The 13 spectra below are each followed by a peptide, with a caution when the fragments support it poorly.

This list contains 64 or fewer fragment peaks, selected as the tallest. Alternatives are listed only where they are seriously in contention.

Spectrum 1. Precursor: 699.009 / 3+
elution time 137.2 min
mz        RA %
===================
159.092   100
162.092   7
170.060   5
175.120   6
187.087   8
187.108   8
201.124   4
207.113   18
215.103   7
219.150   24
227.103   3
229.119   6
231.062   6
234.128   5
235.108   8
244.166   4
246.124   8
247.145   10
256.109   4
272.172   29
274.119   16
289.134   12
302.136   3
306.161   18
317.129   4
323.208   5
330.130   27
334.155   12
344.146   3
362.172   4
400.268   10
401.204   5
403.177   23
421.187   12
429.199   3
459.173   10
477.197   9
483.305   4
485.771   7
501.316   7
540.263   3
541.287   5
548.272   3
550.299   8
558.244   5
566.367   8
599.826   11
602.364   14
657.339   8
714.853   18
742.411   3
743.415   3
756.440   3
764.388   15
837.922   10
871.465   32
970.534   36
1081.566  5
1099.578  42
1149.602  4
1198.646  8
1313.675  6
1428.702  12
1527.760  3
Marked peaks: -
Ranked matches: unidentified

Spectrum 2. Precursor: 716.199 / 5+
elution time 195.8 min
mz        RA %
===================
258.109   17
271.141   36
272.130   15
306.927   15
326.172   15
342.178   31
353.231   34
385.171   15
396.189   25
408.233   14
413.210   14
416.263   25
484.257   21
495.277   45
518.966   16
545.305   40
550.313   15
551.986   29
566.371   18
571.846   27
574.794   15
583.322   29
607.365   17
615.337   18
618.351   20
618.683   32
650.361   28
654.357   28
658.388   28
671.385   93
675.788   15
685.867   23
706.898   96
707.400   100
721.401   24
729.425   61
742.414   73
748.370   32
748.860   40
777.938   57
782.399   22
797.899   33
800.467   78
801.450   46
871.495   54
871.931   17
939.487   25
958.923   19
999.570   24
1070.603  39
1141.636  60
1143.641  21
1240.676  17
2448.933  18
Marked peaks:
258.11 int(EQ)
271.14 int(QAA)
342.18 int(QAAA)
416.26 y3
545.31 y4
658.39 y5
671.39 b14^2+
706.90 b15^2+
707.40 b15^2+ iso1
729.43 y6
742.41 b16^2+
777.94 b17^2+
800.47 y7
871.50 y8
999.57 y9
1070.60 y10
1141.64 y11
Ranked matches:
* LPVSLAGHPVVAAQ[Deamidated]AAAVQAAAAQAAVAAQAAALEQLR at M+1 (confidence 0.90)
Mods: deamidation on Q14
Explained intensity: 52%
Protein's organism: Homo sapiens

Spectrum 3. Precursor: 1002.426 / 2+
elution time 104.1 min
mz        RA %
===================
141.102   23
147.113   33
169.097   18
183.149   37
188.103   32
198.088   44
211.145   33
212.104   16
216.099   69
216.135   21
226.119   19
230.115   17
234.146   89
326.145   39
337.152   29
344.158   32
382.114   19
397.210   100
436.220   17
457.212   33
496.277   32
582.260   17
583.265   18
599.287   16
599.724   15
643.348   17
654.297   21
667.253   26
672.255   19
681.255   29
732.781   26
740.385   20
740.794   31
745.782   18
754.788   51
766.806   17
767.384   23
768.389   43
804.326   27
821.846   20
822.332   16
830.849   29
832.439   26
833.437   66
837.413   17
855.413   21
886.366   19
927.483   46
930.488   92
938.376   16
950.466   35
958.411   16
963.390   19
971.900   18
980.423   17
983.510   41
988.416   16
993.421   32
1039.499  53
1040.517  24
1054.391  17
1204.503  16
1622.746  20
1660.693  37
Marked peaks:
147.11 y1
188.10 a2
198.09 b2-18
216.10 b2
216.14 y2-18
234.15 y2
326.15 b3-18
344.16 b3
397.21 y3
496.28 y4
643.35 y5
821.85 y14-18^2+
830.85 y14^2+
886.37 y15-17^2+
950.47 y8
993.42 precursor-18^2+
1054.39 b9
1660.69 y14
Ranked matches:
* NTQPIMDTDGSYFVYSK plus a potassium ion in place of a proton (+37.956 Da), site not determined (confidence 0.90)

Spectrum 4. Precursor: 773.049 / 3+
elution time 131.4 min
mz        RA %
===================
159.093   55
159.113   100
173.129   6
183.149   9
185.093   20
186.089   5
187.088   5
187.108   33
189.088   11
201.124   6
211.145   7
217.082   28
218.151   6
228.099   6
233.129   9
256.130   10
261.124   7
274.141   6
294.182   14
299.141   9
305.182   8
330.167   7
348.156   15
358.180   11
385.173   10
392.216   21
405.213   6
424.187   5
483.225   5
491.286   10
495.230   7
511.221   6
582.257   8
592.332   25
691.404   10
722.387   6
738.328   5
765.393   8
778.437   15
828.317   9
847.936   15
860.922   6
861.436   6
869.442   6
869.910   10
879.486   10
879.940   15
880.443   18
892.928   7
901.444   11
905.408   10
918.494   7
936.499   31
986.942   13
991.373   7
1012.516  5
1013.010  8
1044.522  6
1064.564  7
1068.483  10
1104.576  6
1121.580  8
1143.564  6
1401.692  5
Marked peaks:
159.09 immonium W
159.11 a2
187.11 b2
256.13 b3-18
274.14 b3
294.18 y2
330.17 int(SEL)
358.18 int(PIM[Oxidation])
385.17 b4-18
405.21 y3-18
738.33 int(PIM[Oxidation]HQD)
765.39 y6
869.44 y14-64^2+
892.93 y14-17^2+
901.44 y14^2+
1064.56 y8
Ranked matches:
* SVSELPIM[Oxidation]HQDWLNGK[Carbamyl]EFK (confidence 0.30)
* SVSELP[Oxidation]IMHQDWLNGK[Carbamyl]EFK (confidence 0.05)
Positional isomers that this scan does not fully resolve.

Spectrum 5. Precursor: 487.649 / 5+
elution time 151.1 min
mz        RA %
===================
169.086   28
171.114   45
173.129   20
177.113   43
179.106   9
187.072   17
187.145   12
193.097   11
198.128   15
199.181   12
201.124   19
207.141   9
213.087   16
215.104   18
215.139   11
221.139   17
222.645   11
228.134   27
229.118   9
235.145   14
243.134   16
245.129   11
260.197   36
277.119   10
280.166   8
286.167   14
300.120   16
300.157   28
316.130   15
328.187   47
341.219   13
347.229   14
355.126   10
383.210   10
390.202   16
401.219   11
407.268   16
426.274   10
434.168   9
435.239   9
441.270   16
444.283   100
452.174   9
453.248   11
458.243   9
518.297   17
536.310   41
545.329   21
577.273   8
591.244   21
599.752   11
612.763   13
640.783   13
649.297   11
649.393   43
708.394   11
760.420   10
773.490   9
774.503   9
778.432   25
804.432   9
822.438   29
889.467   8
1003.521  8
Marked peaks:
171.11 b2
222.65 y4^2+
260.20 y2
300.16 b3
347.23 y3
426.27 y4-18
444.28 y4
545.33 y5
708.39 y6
804.43 y7-18
822.44 y7
Ranked matches:
* GLEWIGEIDPNSSTINYTPSLK (confidence 0.50)
* GLEWIGEINPDSSTINYTPSLK (confidence 0.35)
Another sequence also explains some of the peaks.

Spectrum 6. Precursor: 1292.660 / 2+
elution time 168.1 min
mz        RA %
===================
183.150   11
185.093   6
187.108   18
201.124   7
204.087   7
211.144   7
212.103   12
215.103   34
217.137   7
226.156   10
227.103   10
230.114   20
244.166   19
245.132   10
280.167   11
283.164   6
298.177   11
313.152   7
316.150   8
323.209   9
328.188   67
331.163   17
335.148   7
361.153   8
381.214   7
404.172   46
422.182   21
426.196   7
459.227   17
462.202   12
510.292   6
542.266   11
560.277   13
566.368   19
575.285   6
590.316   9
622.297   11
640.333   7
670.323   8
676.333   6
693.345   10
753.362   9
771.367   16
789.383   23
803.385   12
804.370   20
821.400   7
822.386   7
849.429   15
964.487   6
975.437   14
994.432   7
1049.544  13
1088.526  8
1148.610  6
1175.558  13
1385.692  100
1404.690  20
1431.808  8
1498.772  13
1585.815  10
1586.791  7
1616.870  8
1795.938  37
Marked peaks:
201.12 a2
335.15 y2
404.17 y3-18
422.18 y3
622.30 y5
693.35 y6
803.39 b7
804.37 y7-17
821.40 y7
975.44 y9
1088.53 y10
1175.56 y11
Ranked matches:
* DILMTQTPLSLPVSLGD[Dehydrated]QASISC[Carbamidomethyl]R (confidence 0.40)

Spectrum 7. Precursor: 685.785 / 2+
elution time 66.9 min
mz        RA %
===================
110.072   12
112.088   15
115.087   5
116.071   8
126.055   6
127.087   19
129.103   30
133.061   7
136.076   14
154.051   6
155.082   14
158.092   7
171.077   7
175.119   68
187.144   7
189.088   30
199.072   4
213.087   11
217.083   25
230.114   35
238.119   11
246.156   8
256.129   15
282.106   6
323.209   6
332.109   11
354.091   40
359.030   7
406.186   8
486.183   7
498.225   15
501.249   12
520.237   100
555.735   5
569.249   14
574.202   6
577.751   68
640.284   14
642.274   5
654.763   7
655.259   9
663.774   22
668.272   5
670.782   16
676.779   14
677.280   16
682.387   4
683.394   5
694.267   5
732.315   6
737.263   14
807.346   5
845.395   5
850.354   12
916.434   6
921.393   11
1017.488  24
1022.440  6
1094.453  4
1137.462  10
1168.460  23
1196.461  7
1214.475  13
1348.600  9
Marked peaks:
112.09 immonium R-17
136.08 immonium Y
158.09 y1-17
175.12 y1
189.09 a2
199.07 b2-18
217.08 b2
246.16 y2
354.09 b3
406.19 y3
569.25 y4
577.75 y9^2+
642.27 y10^2+
676.78 precursor-18^2+
677.28 precursor-17^2+
732.32 y5
845.40 y6
916.43 y7
1017.49 y8
1137.46 y9-17
1168.46 a10
1196.46 b10
Ranked matches:
* SEDTALYYC[Carbamidomethyl]AR, carrying a sodium ion in place of a proton (+21.982 Da) at an undetermined site (confidence 0.45)
* SEDTAIYYC[Carbamidomethyl]AR + a sodium ion in place of a proton (+21.982 Da) (site open) (confidence 0.45)
The sequence fits with Ile and with Leu.

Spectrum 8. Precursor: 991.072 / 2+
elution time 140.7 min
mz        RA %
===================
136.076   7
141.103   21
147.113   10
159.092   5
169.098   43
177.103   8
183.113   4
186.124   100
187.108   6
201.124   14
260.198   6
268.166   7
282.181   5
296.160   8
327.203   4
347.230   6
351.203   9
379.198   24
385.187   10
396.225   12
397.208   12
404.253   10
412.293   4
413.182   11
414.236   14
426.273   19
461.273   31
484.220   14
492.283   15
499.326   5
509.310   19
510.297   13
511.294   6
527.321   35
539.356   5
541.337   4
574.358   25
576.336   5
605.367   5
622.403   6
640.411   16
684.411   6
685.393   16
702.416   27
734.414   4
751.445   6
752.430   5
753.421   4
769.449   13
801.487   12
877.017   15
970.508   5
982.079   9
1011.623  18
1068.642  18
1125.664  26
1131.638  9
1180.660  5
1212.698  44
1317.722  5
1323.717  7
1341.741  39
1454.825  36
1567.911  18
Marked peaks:
147.11 y1
201.12 a2
260.20 y2
268.17 int(GPL)
347.23 y3
396.23 b3-18
397.21 b3-17
404.25 y4
412.29 int(K[Carbamidomethyl]LL)
414.24 b3
461.27 y5
499.33 a4
509.31 b4-18
510.30 b4-17
527.32 b4
541.34 int(K[Carbamidomethyl]LLE)
574.36 y6
640.41 b5
684.41 y7-18
685.39 y7-17
702.42 y7
769.45 b6
801.49 y8
877.02 y17^2+
1011.62 y10
1068.64 y11
1125.66 y12
1180.66 b11
1212.70 y13
1341.74 y14
1454.83 y15
1567.91 y16
Ranked matches:
* EVK[Carbamidomethyl]LLESGGPLVQLGGSLK (confidence 0.75)

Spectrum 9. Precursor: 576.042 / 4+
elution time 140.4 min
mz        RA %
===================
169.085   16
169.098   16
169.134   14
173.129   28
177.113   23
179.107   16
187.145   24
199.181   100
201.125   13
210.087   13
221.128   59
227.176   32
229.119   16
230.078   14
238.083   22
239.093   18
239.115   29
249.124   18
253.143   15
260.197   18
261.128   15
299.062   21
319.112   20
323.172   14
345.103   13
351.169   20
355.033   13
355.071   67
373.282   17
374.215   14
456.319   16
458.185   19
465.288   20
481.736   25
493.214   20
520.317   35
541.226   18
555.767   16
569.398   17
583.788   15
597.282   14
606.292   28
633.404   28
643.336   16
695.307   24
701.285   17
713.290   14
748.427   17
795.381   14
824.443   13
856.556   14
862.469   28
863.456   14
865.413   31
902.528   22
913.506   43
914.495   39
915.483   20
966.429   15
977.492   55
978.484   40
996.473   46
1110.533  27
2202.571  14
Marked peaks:
187.15 y3^2+
199.18 a2
227.18 b2
260.20 y2
345.10 int(DND)
373.28 y3
374.22 int(IM[Oxidation]L)
456.32 y4-64
465.29 b4
520.32 y4
555.77 b10^2+
597.28 b11-18^2+
606.29 b11^2+
633.40 y5
748.43 y6
824.44 b7
862.47 y7
913.51 y8-64
977.49 y8
978.48 b9-18
996.47 b9
1110.53 b10
Ranked matches:
* IITHPN[Deamidated]FN[Deamidated]GNTLDNDIM[Oxidation]LIK (confidence 0.85)
Mods: deamidation on N6, deamidation on N8 and oxidation on M17
Explained intensity: 43%
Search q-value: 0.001
Protein's organism: Sus scrofa

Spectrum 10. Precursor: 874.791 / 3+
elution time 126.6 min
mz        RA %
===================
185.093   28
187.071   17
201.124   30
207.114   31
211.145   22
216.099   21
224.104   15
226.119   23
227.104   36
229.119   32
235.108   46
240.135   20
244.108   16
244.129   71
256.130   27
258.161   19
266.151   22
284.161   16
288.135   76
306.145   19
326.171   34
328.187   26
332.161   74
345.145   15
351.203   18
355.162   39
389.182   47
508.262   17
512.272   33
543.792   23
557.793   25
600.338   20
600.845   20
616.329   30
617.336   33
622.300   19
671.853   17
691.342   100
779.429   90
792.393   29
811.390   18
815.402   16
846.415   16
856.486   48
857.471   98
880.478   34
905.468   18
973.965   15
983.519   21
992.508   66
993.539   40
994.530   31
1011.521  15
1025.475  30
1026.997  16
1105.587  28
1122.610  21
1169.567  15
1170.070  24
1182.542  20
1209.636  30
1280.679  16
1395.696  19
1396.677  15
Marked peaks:
266.15 int(TVT[Dehydrated]-18)
284.16 int(TVT[Dehydrated])
326.17 int(PEV)
328.19 int(VID)
332.16 b3-18
508.26 b9^2+
512.27 y4
557.79 b10^2+
671.85 b12^2+
779.43 y7
815.40 b15^2+
880.48 y8
1105.59 y10-17
1122.61 y10
1209.64 y11
1280.68 y12
1395.70 y13
1396.68 b13-17
Ranked matches:
* TFTVT[Dehydrated]EKPEVIDASELTPAVTTYK (confidence 0.10)
* T[Dehydrated]FTVTEKPEVIDASELTPAVTTYK (confidence 0.05)
* TFT[Dehydrated]VTEKPEVIDASELTPAVTTYK (confidence 0.05)
* TFTVTE[Dehydrated]KPEVIDASELTPAVTTYK (confidence 0.05)
Positional isomers that this scan does not fully resolve.

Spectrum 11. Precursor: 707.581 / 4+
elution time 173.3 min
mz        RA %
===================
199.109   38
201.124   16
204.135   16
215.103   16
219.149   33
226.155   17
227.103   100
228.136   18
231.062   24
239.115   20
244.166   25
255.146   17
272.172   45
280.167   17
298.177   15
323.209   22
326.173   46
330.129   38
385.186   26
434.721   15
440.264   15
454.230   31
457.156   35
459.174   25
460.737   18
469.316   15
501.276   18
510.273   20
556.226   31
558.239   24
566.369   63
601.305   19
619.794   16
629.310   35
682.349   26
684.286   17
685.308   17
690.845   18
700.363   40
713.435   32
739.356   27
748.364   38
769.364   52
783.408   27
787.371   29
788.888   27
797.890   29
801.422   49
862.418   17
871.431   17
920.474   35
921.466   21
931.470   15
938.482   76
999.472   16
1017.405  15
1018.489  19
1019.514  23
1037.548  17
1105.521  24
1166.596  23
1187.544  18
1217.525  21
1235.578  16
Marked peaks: -
Ranked matches: no reliable match

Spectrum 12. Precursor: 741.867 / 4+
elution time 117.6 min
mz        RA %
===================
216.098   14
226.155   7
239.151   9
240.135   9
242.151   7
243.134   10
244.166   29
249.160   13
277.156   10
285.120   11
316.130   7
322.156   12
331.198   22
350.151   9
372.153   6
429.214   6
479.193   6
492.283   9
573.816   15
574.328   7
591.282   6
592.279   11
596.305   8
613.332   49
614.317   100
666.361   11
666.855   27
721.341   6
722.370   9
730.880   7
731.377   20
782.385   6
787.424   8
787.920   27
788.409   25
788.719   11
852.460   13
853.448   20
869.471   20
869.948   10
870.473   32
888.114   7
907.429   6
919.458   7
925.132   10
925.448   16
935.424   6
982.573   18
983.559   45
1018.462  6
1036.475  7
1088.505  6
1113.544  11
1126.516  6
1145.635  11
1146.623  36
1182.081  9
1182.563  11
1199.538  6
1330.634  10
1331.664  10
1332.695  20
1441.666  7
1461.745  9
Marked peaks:
216.10 int(SQ)
226.16 y2-18
242.15 int(LQ)
243.13 int(LE)
244.17 y2
249.16 int(YL-28)
277.16 int(YL)
285.12 b3-18
316.13 int(EW)
322.16 int(WY-28)
331.20 y3
350.15 int(WY)
372.15 b4-18
429.21 int(LEW)
479.19 int(EWY)
492.28 y9^2+
573.82 y10^2+
592.28 int(YLEW)
596.31 y6-18
614.32 y6
666.86 y11^2+
722.37 y12-18^2+
731.38 y12^2+
787.92 y13^2+
852.46 y8-18
853.45 y8-17
870.47 y8
888.11 y23^3+
983.56 y9
1113.54 y19^2+
1126.52 b11
1146.62 y10
1182.08 y20^2+
1331.66 y23^2+
1332.70 y11
1461.75 y12
Ranked matches:
* SSQSIVHTN[Deamidated]GNTYLEWYLQKPGQ[Deamidated]SPK (confidence 0.75)
* SSQSIVHTNGN[Deamidated]TYLEWYLQKPGQ[Deamidated]SPK (confidence 0.15)
Positional isomers that this scan does not fully resolve.

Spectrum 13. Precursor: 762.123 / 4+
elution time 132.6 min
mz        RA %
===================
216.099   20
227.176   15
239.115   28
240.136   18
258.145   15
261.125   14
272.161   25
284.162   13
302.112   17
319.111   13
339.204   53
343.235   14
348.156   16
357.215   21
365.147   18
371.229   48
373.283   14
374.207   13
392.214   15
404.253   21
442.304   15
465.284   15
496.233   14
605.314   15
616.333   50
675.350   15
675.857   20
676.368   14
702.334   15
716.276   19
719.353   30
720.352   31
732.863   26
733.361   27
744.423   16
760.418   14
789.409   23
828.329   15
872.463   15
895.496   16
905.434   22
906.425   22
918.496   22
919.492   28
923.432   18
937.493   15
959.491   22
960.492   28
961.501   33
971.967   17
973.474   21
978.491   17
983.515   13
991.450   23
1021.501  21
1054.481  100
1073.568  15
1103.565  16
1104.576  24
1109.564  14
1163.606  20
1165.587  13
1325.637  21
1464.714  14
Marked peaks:
404.25 y4
616.33 y6
675.35 y11^2+
675.86 y11^2+ iso1
719.35 b7
732.86 y12^2+
733.36 y12^2+ iso1
744.42 y7
789.41 y13^2+
983.52 y9-17
991.45 b10
1163.61 y10
1464.71 y12
Ranked matches:
* VTISC[Carbamidomethyl]SASQGISNYLN[Deamidated]WYQQKPDGTVK (confidence 0.90)
Mods: carbamidomethylation on C5 and deamidation on N16
Explained intensity: 22%
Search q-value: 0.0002

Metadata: The peptides result from digestion with trypsin. The spectra come from Q Exactive HF, and fragmentation was by HCD.